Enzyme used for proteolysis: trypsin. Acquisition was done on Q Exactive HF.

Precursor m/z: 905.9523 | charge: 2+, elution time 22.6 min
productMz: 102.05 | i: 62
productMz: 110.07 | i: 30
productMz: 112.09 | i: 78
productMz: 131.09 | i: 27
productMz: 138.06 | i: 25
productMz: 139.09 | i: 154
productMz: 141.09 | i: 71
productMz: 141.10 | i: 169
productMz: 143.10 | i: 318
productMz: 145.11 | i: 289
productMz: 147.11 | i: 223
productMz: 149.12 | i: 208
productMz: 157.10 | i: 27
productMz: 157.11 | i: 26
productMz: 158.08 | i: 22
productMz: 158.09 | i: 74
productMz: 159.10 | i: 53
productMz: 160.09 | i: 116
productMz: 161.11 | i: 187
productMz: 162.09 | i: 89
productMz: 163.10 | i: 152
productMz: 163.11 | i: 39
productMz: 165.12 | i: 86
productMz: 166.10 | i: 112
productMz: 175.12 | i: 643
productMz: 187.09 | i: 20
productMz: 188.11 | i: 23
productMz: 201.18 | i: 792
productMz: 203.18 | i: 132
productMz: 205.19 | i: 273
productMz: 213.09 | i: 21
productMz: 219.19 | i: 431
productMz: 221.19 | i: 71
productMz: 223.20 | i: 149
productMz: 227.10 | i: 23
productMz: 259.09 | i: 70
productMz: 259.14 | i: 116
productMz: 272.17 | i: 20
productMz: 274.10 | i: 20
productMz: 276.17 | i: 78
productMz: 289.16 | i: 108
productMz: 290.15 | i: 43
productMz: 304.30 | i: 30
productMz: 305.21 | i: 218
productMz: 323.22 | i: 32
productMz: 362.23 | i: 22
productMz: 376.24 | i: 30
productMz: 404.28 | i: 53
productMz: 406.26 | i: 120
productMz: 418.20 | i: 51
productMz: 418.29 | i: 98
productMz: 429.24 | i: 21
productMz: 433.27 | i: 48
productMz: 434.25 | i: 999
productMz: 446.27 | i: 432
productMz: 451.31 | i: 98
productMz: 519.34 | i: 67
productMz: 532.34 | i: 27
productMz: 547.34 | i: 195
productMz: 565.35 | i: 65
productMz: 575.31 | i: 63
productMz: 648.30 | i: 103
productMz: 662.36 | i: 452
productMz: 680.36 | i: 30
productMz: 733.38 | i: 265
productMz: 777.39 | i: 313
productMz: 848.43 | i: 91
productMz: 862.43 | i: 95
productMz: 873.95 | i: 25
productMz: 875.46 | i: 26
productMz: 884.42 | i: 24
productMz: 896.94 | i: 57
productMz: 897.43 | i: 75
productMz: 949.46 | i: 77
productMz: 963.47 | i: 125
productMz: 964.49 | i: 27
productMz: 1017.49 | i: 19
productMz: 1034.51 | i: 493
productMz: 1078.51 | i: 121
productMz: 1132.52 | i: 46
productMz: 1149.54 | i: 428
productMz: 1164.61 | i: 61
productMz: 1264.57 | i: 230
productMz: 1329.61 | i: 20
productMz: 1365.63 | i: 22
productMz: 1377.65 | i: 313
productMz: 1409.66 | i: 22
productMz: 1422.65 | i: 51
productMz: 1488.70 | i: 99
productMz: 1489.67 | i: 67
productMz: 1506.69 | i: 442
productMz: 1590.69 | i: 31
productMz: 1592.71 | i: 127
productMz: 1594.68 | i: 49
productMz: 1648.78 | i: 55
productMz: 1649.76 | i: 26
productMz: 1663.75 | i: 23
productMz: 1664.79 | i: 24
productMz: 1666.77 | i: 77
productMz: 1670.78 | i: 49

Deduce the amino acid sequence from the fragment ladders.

The neutral mass is 1809.890 Da for the 2+ precursor at m/z 905.9523.

y series from the C-terminal end, starting value H2O + H+ (19.018):
y1 175.12: +156.10 = R
y2 276.17: +101.05 = T
y4 446.27: +170.10 = tentatively A + V, or G + L/I, order unknown
y5 575.31: +129.04 = E
y7 733.38: +158.07 = tentatively A + S, or G + T, order unknown
y8 862.43: +129.05 = E
y9 963.47: +101.04 = T
y10 1034.51: +71.04 = A
y12 1264.57: +230.06 = possibly D + D
y13 1377.65: +113.08 = L/I
Interval from the last y ion to the full peptide (MH+): 433.25 = E with the terminal +304.21

Take a proton (1.007) as the start and read the b series from the N-terminus:
b1 434.25: +433.24 = E with the terminal +304.21
b2 547.34: +113.09 = L/I
b3 662.36: +115.02 = D
b4 777.39: +115.03 = D
b5 848.43: +71.04 = A
b6 949.46: +101.03 = T
b7 1078.51: +129.05 = E
b8 1149.54: +71.03 = A
b10 1365.63: +216.09 = tentatively C + L/I, or D + T, or E + S, order unknown
b11 1422.65: +57.02 = G
From: last b ion; to: whole peptide (MH+ - H2O); difference: 370.24 = an unread stretch

From b 1149.54, y 575.31 and the neutral mass: 87.05 = S
From b 1422.65, y 276.17 and the neutral mass: 113.08 = L/I

Sequence matched: (itraq8)-ELDDATEASEGLTR (theoretical mass 1809.890 Da). The mass differences alone cannot distinguish L from I.

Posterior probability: 0.99
Peak annotations: 102.05: imm(E) | 112.09: imm(R-NH3) | 157.11: y1-H2O | 158.09: y1-NH3 | 175.12: y1 | 259.14: y2-NH3 | 274.10: int SEG | 276.17: y2 | 305.21: cleaved tag | 406.26: a1 | 429.24: y4-NH3 | 434.25: b1 | 446.27: y4 | 519.34: a2 | 547.34: b2 | 575.31: y5 | 662.36: b3 | 733.38: y7 | 777.39: b4 | 848.43: b5 | 862.43: y8 | 896.94: prec-H2O 2+ | 897.43: prec-NH3 2+ | 949.46: b6 | 963.47: y9 | 1017.49: y10-NH3 | 1034.51: y10 | 1078.51: b7 | 1132.52: y11-NH3 | 1149.54: b8 | 1264.57: y12 | 1365.63: b10 | 1377.65: y13 | 1422.65: b11